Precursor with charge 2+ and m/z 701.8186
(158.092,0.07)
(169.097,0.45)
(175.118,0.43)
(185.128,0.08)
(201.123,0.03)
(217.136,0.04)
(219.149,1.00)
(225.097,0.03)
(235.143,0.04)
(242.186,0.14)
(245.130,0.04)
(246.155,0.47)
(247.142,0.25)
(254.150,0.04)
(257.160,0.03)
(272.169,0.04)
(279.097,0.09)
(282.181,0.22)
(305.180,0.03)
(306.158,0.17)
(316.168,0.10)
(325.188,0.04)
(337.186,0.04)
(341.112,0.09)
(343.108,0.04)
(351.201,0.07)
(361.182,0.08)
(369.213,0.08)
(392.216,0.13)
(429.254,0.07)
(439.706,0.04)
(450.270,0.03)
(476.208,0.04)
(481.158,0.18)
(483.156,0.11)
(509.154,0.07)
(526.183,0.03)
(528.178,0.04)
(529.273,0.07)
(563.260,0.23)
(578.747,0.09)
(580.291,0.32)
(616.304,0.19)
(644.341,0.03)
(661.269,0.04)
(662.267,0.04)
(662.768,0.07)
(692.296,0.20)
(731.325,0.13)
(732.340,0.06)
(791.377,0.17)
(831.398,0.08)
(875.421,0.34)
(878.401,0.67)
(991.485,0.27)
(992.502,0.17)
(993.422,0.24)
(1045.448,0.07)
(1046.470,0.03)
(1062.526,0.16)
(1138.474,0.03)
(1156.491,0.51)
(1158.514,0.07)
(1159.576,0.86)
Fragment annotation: a2 at 219.149, y8 at 878.401, y10 at 1156.491, b2 at 247.142, y9 at 993.422, y6 at 616.304, y7 at 731.325, y4 at 392.216, y10(2+) at 578.747, y5 at 529.273, y8(2+) at 439.706, y10-H2O at 1138.474, y2-NH3 at 201.123, y3 at 305.180
Top candidate: FVYDFDSHSSAK
Chance of being right: 99%
Elemental formula: C64H87N15O21
Error: +1.8 ppm
Explained intensity: 34%
Taxon: Ruegeria pomeroyi
Precursor neutral mass: 1401.623 Da
Residues whose order the peaks leave open: F1-V2, S10-K12
Likely also present: LKPALSVEGAEMR (2+), giving y1 at 175.118, b2 at 242.186, y2 at 306.158, y5 at 563.260, y9 at 991.485, y10 at 1062.526, y11 at 1159.576

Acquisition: Species listed for the study: Alteromonas macleodii and Ruegeria pomeroyi DSS-3. Experimental condition: strain: DSS-3; material: cells; medium: acetate. For digestion, trypsin was used. The instrument used was Orbitrap Fusion.